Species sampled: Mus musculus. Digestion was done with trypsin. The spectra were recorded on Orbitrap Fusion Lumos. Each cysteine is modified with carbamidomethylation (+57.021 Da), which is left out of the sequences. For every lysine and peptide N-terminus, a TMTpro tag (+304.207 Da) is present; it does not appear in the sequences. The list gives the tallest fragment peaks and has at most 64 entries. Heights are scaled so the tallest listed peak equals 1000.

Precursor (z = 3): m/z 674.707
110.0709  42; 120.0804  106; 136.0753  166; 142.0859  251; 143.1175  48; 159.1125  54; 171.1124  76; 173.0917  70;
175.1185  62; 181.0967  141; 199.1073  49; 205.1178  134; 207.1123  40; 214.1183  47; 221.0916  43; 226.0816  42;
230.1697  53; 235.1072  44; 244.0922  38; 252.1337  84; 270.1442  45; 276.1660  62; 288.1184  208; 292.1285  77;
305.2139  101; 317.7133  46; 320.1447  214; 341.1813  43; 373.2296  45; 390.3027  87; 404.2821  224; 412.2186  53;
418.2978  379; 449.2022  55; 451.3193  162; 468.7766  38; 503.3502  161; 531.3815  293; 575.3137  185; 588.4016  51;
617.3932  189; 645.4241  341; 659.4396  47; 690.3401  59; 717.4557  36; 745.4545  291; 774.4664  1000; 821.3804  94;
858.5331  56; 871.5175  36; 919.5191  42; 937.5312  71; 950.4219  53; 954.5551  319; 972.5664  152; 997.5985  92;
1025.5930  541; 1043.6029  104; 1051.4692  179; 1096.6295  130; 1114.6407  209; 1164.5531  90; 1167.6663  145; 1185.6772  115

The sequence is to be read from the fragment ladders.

The precursor appears at m/z 674.707 with charge 3+; its neutral mass is 2021.099 Da.

y series, read from the C-terminus, beginning at water plus a proton (19.018):
y1 175.1185: +156.1007 = R
y2 276.1660: +101.0475 = T
y 575.3137: +299.1477 = a gap, perhaps L/I + W
y 690.3401: +115.0264 = D
y 821.3804: +131.0403 = M
y 950.4219: +129.0415 = E
y 1051.4692: +101.0473 = T
y 1164.5531: +113.0839 = L/I
Delta mass, final y ion to intact peptide (MH+): 857.55 = a stretch of undetermined residues

b-ion series, N-terminus onward, starting at 1.007 (a proton):
b1 404.2821: +403.2748 = V with the terminal +304.21
b2 503.3502: +99.0681 = V
b3 617.3932: +114.0430 = N
b4 745.4545: +128.0613 = Q
b5 858.5331: +113.0786 = L/I

Reading, N- to C-terminus: VVNQLLTEMD(299.1477 Da)TR (unresolved stretches are given as masses). Any L could be I.

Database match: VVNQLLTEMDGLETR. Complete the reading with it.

GLE accounts for the 299.1477 gap (calc. 299.148).
Calculated mass 2021.079 Da; observed 2021.099 Da.

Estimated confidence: good
Ions assigned:
m/z 175.1185: y1 +R
m/z 276.1660: y2 +T
m/z 575.3137: y5 +GLE
m/z 690.3401: y6 +D
m/z 821.3804: y7 +M
m/z 950.4219: y8 +E
m/z 1051.4692: y9 +T
m/z 1164.5531: y10 +L
m/z 404.2821: b1 +V
m/z 503.3502: b2 +V
m/z 617.3932: b3 +N
m/z 745.4545: b4 +Q
m/z 858.5331: b5 +L
m/z 717.4557: a4
m/z 305.2139: whole tag